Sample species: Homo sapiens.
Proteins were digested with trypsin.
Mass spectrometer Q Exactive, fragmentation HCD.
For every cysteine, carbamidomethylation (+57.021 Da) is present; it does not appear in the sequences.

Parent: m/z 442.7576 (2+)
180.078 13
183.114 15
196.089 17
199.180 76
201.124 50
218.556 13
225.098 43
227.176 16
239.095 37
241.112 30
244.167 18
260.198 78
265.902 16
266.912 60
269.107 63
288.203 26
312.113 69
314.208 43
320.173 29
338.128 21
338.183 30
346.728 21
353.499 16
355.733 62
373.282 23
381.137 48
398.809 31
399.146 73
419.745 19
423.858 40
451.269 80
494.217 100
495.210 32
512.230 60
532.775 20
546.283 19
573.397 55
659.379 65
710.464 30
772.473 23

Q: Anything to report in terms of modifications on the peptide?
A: Yes. Modification entry: carbamylation on the N-terminus.

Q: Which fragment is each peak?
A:
ion	m/z
y(2) +IK	260.198
y(3) +L	373.282
y(5) +SL	573.397
y(6) +H	710.464
y(6)++	355.733
b(2) +[Carbamyl]-MH	312.113
b(3) +S	399.146
b(4) +L	512.230
y(6)-H2O++	346.728
b(3)-H2O	381.137
b(4)-H2O	494.217
internal SLL	314.208
internal HSL-H2O	320.173
internal HSL	338.183
internal HSLL	451.269

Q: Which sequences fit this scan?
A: [Carbamyl]-MHSLLIK
P(correct): 90%

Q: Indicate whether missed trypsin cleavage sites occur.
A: None.

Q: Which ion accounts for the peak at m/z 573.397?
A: Ion: y(5). m/z: 573.397. Corresponds to the last 5 residues (SLLIK), charge 1+.